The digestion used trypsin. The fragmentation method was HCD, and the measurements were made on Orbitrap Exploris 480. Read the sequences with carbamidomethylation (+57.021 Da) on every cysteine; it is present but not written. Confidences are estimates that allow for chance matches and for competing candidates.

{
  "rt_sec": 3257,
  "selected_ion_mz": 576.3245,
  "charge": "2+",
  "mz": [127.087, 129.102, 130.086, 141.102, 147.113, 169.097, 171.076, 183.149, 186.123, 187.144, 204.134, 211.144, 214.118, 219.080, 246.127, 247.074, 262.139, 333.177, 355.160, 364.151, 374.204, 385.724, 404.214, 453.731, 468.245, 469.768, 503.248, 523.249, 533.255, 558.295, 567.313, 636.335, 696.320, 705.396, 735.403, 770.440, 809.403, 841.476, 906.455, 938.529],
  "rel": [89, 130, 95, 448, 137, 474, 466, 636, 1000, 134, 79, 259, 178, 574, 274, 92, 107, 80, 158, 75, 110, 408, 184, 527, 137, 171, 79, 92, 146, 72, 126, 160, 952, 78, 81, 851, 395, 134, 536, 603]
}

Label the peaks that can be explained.
147.113 (y1 +K), 204.134 (y2 +G), 770.440 (y7), 385.724 (y7++), 841.476 (y8 +A), 938.529 (y9 +P), 469.768 (y9++), 214.118 (b2 +NV), 129.102 (y1-H2O), 130.086 (y1-NH3), 186.123 (a2), 567.313 (precursor-H2O++), 355.160 (int PEQ), 468.245 (int PEQI), 523.249 (int PAPEQ), 636.335 (int PAPEQI)

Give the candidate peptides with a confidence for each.
NVPAPEQIVGK (prob. 99%)